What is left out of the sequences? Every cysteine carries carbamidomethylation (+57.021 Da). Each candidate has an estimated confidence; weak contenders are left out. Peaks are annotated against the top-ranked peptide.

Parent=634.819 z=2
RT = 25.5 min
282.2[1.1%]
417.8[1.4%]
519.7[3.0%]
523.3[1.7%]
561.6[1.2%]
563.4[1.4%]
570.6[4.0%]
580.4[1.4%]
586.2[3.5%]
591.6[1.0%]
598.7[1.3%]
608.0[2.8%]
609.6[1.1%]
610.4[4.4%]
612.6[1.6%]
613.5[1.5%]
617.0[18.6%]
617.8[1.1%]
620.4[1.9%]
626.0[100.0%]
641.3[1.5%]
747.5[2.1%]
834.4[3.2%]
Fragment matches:
282.2,y2+ +TR(+6.02)
523.3,y4+ +QI
610.4,y5+ +S
747.5,y6+ +H
834.4,y7+ +S
519.7,y9++ +GF
570.6,y10++ +T
626.0,p-H2O++
Candidates, best first: {"ETGFSHSQITR(+6.02)": "99%"}
Modifications: a heavy SILAC label on R11 | Elemental formula: C47[13C]6H83N17O19 | Matched intensity: 74% | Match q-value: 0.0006 | Protein match: Calcineurin B homologous protein 1 (Chp1, P61022) | Location: 20-30

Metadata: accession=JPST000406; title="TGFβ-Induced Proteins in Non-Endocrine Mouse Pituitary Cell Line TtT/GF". The sample derives from Mus musculus. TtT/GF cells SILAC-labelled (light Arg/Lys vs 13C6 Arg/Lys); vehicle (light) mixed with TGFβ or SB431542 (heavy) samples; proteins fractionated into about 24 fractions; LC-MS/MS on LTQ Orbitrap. Recorded for this sample: strain: TtT/GF; material: cultured cells; silac mix: vehicle (light) and TGFβ (heavy); fraction: fraction 15. enzyme=trypsin. The measurements were made on LTQ Orbitrap. Fragment masses are of low resolution, good to about 0.5 m/z.